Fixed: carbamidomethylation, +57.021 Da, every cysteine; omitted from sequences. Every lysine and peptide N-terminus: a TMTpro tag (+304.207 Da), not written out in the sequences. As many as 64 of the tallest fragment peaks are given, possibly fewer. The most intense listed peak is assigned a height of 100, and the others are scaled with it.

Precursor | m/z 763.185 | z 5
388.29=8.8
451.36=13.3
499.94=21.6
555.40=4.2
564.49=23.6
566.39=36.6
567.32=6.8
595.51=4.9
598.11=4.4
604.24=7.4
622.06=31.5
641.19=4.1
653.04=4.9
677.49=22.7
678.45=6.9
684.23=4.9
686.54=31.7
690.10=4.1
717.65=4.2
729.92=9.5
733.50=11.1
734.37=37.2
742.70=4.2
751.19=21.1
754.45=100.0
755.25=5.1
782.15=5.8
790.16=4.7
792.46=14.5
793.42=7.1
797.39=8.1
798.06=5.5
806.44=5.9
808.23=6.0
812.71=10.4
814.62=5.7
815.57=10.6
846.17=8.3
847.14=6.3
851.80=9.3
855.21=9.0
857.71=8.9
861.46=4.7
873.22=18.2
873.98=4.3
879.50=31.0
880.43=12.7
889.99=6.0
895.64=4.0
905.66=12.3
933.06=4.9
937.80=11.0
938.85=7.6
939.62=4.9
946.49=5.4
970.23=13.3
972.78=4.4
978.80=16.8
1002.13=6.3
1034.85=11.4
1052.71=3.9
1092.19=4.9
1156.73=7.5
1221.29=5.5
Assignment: N[Deamidated]GSLDSPGKQDTEEDEEEDEKDK (95%)
Chemical formula: C134[13C]28H259N31[15N]8O64
Marked peaks: 451.36 y1, 566.39 y2, 499.94 y3(2+), 622.06 y5(2+), 686.54 y6(2+), 751.19 y7(2+), 815.57 y8(2+), 873.22 y9(2+), 937.80 y10(2+), 1002.13 y11(2+), 1052.71 y12(2+), 978.80 y17(3+), 677.49 b4, 792.46 b5, 879.50 b6, 733.50 b9(2+), 797.39 b10(2+), 855.21 b11(2+), 905.66 b12(2+), 970.23 b13(2+), 1034.85 b14(2+), 1092.19 b15(2+), 1156.73 b16(2+), 1221.29 b17(2+), 861.46 b6-H2O, 846.17 b11-H2O(2+), 564.49 y4(2+) or b3, 567.32 y2+i, 678.45 b4+i, 793.42 b5+i, 880.43 b6+i

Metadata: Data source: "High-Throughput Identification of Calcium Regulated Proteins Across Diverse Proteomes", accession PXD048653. This sample is of Homo sapiens origin. HEK293T lysate mixed with EGTA, CaCl2, MgCl2 or both, heated 42-62 °C, soluble fraction collected; reduced, alkylated, SP3 cleanup, LysC/trypsin digestion, TMTpro labelling, fractionation; Orbitrap Eclipse LC-MS/MS. Recorded for this sample: strain: HEK293T; material: cell lysate, soluble fraction after heating; treatment: thermal gradient 42-62 °C (PISA); fraction: 3. Enzyme: trypsin. Fragmentation: CID; instrument: Orbitrap Eclipse. Expect fragment mass errors of up to 0.5 m/z.